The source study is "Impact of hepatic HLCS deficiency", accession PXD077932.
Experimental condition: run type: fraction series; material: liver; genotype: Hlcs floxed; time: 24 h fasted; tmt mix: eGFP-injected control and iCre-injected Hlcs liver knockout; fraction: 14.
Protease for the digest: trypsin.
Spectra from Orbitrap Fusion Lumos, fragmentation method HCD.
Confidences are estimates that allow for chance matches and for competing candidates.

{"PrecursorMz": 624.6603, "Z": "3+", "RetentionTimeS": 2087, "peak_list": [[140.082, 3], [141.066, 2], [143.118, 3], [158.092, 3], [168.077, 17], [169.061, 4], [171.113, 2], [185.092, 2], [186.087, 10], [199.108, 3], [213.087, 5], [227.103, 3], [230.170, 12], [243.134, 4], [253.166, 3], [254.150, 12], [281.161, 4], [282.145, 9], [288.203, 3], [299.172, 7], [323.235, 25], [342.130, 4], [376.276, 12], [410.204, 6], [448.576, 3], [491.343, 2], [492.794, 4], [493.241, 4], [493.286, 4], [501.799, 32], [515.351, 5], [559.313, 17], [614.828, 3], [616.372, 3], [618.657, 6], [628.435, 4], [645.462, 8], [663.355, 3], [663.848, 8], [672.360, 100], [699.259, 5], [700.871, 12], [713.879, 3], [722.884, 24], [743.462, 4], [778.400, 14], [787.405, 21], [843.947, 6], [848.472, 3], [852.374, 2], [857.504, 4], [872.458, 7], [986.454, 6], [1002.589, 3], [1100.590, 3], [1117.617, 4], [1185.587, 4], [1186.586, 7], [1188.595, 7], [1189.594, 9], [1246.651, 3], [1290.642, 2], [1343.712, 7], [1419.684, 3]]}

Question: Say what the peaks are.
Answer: 376.276 (y1+ +K[TMT6plex]), 645.462 (y3+ +LR), 323.235 (y3++), 1002.589 (y6+ +QND), 501.799 (y6++), 1117.617 (y7+ +D), 559.313 (y7++), 1246.651 (y8+ +E), 1343.712 (y9+ +P), 672.360 (y9++), 722.884 (y10++ +T), 787.405 (y11++ +E), 843.947 (y12++ +I), 872.458 (y13++ +G), 186.087 (b2+ +QG), 299.172 (b3+ +I), 515.351 (y2-NH3+), 628.435 (y3-NH3+), 743.462 (y4-NH3+), 857.504 (y5-NH3+), 492.794 (y6-H2O++), 493.286 (y6-NH3++), 1100.590 (y7-NH3+), 614.828 (y8-H2O++), 663.355 (y9-H2O++), 663.848 (y9-NH3++), 713.879 (y10-H2O++), 778.400 (y11-H2O++), 168.077 (b2-H2O+), 169.061 (b2-NH3+), 281.161 (b3-H2O+), 282.145 (b3-NH3+), 410.204 (b4-H2O+), 852.374 (b8-H2O+), 158.092 (a2+), 618.657 (parent-H2O+++), 143.118 (internal GI-CO), 171.113 (internal GI), 199.108 (internal TP), 227.103 (internal PE), 243.134 (internal IE), 342.130 (internal PED), 699.259 (internal PEDQND), 230.170 (cleaved tag)

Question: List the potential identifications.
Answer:
#1 QGIETPEDQNDLRK[TMT6plex] (0.99)

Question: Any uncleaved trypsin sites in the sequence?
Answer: Missed cleavages: 1; C-terminal to R13.

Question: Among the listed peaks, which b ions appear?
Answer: b2 and b3.

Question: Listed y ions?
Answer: y1, y3, y6, y7, y8, y9, y10, y11, y12 and y13.